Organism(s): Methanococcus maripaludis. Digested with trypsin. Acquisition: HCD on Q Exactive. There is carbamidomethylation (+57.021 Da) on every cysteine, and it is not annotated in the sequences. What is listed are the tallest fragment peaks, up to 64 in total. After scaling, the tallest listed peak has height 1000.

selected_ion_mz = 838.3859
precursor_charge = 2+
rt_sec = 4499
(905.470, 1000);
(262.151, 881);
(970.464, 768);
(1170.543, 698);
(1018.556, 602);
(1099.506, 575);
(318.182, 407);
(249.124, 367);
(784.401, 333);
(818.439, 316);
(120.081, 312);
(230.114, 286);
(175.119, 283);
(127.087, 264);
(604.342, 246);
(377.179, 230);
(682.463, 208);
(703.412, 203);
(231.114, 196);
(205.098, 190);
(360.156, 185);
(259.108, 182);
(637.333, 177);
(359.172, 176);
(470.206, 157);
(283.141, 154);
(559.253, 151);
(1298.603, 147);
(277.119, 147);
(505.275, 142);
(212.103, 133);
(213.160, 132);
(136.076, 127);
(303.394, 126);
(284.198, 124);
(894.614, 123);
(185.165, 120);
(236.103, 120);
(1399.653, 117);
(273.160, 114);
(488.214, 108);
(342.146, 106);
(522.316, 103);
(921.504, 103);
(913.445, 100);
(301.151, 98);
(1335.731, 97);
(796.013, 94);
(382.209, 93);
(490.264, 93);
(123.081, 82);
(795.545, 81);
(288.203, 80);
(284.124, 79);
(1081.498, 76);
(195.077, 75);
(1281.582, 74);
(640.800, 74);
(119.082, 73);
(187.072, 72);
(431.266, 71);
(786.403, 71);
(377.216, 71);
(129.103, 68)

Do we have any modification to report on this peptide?
No, nothing to report.

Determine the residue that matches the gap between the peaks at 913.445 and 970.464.
The observed gap, 57.019, agrees with the residue mass of glycine (G), 57.021.

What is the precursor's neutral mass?
Mass (neutral) 1674.757 Da, computed as (m/z − 1.00728) × 2.

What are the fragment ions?
  175.119 y1
  262.151 y2
  377.179 y3
  490.264 y4
  637.333 y5
  784.401 y6
  913.445 y7
  970.464 y8
  1099.506 y9
  1170.543 y10
  1298.603 y11
  1399.653 y12
  277.119 b2
  359.172 y3-H2O
  1081.498 y9-H2O
  640.800 y11-H2O 2+
  259.108 b2-H2O
  360.156 b3-H2O
  488.214 b4-H2O
  559.253 b5-H2O
  1281.582 b11-H2O
  249.124 a2
  187.072 EG internal
  212.103 TQ-H2O internal
  230.114 TQ internal
  283.141 TQA-H2O internal
  301.151 TQA internal
  120.081 F immonium

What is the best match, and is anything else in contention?
EFTQAEGEFFIDSR (0.99)

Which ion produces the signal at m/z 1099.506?
m/z 1099.506, ion y9, the last 9 residues (EGEFFIDSR), charge 1+.

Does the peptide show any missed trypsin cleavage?
No.